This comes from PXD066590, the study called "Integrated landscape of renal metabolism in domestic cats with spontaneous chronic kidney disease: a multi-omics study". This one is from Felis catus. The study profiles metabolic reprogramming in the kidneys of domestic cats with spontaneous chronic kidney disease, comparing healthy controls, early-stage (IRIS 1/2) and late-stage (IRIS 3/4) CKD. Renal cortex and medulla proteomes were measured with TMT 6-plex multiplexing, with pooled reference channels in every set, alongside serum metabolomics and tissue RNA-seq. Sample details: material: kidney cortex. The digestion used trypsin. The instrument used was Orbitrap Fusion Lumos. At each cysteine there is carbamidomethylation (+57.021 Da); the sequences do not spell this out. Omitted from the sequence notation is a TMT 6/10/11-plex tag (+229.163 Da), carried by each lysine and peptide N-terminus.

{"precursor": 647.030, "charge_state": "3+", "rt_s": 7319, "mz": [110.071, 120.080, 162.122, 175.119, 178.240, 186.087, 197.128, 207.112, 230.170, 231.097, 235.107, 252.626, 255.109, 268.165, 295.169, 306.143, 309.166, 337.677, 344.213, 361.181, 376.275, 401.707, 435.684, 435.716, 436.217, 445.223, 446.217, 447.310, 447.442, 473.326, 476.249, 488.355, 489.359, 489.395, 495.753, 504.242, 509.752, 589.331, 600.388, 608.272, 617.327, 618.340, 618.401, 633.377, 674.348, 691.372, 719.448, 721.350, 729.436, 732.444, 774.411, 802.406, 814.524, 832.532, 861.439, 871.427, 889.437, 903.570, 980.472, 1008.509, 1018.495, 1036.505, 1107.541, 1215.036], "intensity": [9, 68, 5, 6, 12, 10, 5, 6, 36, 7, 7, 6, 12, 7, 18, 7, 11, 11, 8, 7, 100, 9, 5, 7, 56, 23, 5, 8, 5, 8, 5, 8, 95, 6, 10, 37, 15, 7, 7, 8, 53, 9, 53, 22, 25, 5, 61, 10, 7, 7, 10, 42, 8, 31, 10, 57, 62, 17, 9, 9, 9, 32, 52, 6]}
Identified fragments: 120.080 F immonium, 186.087 internal GQ, 207.112 internal SF-CO, 230.170 intact tag, 231.097 internal TE, 235.107 internal SF, 306.143 internal SFA, 344.213 b1, 376.275 y1, 476.249 a2, 489.359 y2, 504.242 b2, 589.331 a3, 600.388 y3-H2O, 617.327 b3, 618.401 y3, 674.348 b4, 719.448 y4, 774.411 a5, 802.406 b5, 814.524 y5-H2O, 832.532 y5, 861.439 a6, 871.427 b6-H2O, 889.437 b6, 903.570 y6, 1008.509 a7, 1018.495 b7-H2O, 1036.505 b7, 1107.541 b8
Interpretation: NCIGQSFALTEIK
Chance of being right: 0.99
Other contenders: none close
Modifications: only the fixed ones | Calculated mass: 1938.0650 Da | Matched intensity: 72% | Cleavages seen: 12 of 12 | Protein's organism: Felis catus | Neutral mass: 1938.068 Da | Stretches of unproven order: none
Further peaks fit a co-eluting peptide: CM[+15.9949]ALSTAILVGEAK (3+), giving 447.310 y2, 608.272 b3, 633.377 y4, 732.444 y5, 980.472 b7